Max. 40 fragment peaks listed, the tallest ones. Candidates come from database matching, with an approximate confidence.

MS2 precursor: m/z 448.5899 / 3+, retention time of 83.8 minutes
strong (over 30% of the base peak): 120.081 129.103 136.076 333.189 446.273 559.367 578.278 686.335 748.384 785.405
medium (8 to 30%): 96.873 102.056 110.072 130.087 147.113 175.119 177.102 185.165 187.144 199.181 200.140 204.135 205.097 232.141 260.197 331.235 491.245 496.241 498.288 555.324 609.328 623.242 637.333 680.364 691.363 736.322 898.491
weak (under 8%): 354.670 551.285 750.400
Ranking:
1) KPTETEVIITGR, confident, 99%
Modified residues: none; Molecular formula: C58H102N16O20; Share of listed intensity explained: 29%; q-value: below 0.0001; Neutral mass: 1342.748 Da; Order taken from the database: K1-E6
Identified fragments:
imm E: 102.056
y1+: 175.119
y2+: 232.141
y3+: 333.189
y4+: 446.273
b6+: 686.335
b7+: 785.405
b8+: 898.491

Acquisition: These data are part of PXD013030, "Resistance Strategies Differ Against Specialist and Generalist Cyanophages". Sample conditions: organism: Synechococcus; treatment: cyanophage infection. The enzyme used for digestion was trypsin. Precursors were fragmented using HCD; instrument: Q Exactive.